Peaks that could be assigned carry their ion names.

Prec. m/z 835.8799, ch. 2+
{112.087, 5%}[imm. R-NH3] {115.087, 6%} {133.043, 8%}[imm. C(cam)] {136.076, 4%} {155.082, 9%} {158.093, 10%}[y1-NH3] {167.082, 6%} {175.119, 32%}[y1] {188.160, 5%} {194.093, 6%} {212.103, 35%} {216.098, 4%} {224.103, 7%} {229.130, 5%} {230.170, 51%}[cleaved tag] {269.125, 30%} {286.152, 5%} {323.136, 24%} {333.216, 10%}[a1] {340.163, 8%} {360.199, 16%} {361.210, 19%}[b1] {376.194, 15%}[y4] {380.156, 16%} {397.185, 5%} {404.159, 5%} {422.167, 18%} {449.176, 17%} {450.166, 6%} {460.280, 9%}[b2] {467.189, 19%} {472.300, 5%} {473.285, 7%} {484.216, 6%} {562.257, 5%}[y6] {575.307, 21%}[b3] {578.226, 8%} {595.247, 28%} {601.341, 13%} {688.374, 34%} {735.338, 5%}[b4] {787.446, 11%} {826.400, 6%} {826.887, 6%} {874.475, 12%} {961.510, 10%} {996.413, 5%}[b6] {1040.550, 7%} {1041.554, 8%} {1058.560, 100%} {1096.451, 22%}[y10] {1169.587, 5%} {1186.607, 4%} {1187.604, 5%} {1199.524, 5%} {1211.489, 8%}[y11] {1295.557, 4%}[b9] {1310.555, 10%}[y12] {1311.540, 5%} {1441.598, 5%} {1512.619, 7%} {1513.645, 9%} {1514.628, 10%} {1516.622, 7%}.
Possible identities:
1) [TMT6plex]-MVDC[Carbamidomethyl]TC[Carbamidomethyl]LGEGSGR (99%)
Formula: C62[13C]4H112N19[15N]O24S3
Monoisotopic mass: 1669.7425 Da
Bond coverage: 8 of 12
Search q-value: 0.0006
Protein match: Fibronectin (FN1, A0ABI7ZUC0)
Protein positions: 210-222
Taxon: Felis catus
Measured neutral mass: 1669.745 Da

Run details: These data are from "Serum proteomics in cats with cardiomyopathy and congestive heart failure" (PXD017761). Sampled organism(s): Felis catus. Sample details: material: serum. The proteins were cleaved with trypsin. Instrument | Q Exactive.